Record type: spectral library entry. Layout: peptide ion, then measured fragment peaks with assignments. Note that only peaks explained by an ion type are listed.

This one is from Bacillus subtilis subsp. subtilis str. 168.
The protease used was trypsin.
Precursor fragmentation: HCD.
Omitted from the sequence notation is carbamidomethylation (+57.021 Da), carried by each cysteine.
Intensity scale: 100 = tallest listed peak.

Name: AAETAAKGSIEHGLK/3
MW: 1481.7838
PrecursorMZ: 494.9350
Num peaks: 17
102.055 10 immonium E
110.071 12 immonium H
115.086 25 a2
129.102 100 y1-H2O
130.086 12 y1-NH3
143.081 14 b2
147.112 10 y1
242.186 5 y2-H2O
317.217 6 y3
454.275 5 y4
583.317 4 y5
606.340 5 y12++
661.853 5 y13-H2O++
783.438 3 y7
822.444 2 y8-H2O
840.456 19 y8
968.542 7 y9
Conf.: high